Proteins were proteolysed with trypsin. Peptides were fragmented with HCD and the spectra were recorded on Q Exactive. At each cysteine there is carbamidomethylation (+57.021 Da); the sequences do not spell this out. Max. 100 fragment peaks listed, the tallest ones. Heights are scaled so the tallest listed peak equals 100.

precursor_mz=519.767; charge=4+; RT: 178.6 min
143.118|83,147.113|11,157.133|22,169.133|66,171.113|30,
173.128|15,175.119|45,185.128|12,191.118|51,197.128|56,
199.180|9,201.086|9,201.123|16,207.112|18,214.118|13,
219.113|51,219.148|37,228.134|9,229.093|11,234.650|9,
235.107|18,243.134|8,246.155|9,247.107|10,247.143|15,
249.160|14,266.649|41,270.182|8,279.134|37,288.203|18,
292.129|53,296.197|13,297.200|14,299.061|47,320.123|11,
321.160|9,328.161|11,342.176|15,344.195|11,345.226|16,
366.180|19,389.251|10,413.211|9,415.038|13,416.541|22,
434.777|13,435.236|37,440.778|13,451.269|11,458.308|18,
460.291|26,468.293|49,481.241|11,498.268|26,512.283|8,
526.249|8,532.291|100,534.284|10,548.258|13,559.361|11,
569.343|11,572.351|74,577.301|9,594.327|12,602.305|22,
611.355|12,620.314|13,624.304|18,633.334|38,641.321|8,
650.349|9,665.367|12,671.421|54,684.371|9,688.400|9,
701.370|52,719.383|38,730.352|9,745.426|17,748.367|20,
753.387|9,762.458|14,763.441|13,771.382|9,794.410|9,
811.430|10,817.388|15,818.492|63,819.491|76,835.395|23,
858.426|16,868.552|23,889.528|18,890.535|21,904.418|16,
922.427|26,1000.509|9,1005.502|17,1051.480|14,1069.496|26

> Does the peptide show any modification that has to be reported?
Yes, oxidation on M17.

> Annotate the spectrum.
{"143.118": "a(2)", "171.113": "b(2)", "175.119": "y(1)", "234.650": "y(4)-CH4SO++", "266.649": "y(4)++", "270.182": "b(3)", "288.203": "y(2)", "328.161": "VNN internal", "342.176": "NNL internal", "344.195": "PVF internal", "413.211": "NNLA internal", "435.236": "y(3)", "468.293": "y(4)-CH4SO", "481.241": "b(5)-NH3", "498.268": "b(5)", "526.249": "y(9)-H2O++", "532.291": "y(4)", "569.343": "y(5)-CH4SO", "594.327": "b(6)-NH3", "611.355": "b(6)", "624.304": "y(11)-H2O++", "633.334": "y(5)", "665.367": "b(7)-NH3", "684.371": "y(6)-CH4SO", "730.352": "y(6)-H2O", "748.367": "y(6)", "794.410": "b(8)-NH3", "811.430": "b(8)", "817.388": "y(7)-H2O", "835.395": "y(7)", "858.426": "y(8)-CH4SO", "904.418": "y(8)-H2O", "922.427": "y(8)", "1005.502": "y(9)-CH4SO", "1051.480": "y(9)-H2O", "1069.496": "y(9)"}

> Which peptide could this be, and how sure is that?
GIVNNLAEPVFSSDTPM(ox)IR, probability 99%

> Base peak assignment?
It is y(4) at m/z 532.291: the last 4 residues (PMIR), charge 1+.

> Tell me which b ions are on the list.
b2, b3, b5, b6 and b8.

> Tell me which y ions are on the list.
y1, y2, y3, y4, y5, y6, y7, y8 and y9.

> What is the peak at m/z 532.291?
m/z 532.291 represents y(4), namely the last 4 residues (PMIR), charge 1+.